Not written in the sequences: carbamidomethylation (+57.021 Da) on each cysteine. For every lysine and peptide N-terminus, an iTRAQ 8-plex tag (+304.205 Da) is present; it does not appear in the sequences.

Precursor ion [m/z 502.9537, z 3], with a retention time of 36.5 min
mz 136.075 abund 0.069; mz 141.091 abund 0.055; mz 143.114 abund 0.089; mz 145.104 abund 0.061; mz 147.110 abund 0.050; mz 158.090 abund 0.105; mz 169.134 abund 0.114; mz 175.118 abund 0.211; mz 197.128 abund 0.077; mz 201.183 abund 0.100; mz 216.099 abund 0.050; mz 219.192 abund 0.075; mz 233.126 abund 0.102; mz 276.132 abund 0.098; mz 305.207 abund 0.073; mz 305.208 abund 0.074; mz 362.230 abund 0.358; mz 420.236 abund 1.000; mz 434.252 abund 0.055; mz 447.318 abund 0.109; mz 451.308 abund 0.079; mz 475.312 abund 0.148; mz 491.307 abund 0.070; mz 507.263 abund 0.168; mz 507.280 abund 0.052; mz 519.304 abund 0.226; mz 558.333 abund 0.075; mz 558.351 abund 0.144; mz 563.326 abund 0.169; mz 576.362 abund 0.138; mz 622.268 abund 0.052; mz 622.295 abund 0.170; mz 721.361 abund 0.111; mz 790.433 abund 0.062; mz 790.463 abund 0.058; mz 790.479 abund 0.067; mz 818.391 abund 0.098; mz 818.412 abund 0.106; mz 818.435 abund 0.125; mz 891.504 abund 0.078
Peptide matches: {"DVPTGGIFQLR": "99%"}
Elemental formula: C61[13C]7H111N18[15N]O19 | Calculated mass: 1505.8509 Da | Mass error: -7.7 ppm | Share of listed intensity explained: 38% | Bonds covered: 5 of 10 | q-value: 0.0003 | Neutral mass: 1505.839 Da | Stretches of unproven order: T4-I7, F8-L10
Peak annotations:
158.090  y1-NH3
175.118  y1
305.208  cleaved tag
420.236  b1
491.307  a2
519.304  b2
563.326  y4
891.504  y8

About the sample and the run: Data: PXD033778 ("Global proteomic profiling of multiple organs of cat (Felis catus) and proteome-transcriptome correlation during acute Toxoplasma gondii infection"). Origin (species): Felis catus. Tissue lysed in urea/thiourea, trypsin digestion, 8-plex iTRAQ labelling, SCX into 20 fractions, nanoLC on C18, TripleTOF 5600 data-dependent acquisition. Proteins were cut into peptides with trypsin. The measurements were made on TripleTOF 5600.